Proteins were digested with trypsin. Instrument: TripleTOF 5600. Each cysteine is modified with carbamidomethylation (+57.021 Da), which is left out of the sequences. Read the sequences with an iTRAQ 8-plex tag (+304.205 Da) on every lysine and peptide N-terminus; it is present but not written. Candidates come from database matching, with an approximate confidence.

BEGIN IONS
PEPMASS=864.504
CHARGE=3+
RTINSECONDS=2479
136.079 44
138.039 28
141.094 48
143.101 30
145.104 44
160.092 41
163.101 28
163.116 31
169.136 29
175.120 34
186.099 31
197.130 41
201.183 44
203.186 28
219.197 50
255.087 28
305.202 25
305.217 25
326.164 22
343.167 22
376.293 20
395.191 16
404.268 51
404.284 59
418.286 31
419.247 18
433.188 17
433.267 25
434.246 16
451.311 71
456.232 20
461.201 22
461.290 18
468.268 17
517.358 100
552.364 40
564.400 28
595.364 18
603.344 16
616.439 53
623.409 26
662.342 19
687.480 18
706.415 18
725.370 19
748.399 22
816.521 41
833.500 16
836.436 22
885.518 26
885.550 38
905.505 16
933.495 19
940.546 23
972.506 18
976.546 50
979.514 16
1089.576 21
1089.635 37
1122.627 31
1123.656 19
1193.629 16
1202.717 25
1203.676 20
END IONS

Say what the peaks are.
y1 (451.311), y2 (552.364), y3 (623.409), y8 (1122.627), b1 (404.284), b2 (517.358), b3 (616.439), b4 (687.480), b5 (816.521), b6 (976.546), b7 (1089.635), b8 (1202.717), y16-18(2+) (979.514), a1 (376.293)

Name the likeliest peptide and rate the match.
VIVAECILPVAPDSSLATK
Match probability: 99%

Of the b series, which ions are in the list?
b1, b2, b3, b4, b5, b6, b7 and b8.

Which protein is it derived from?
caffeate O-methyltransferase (Ahy_A10g048910, A0A445B683), residues 293 to 311 (other genes whose proteins hold it: 1).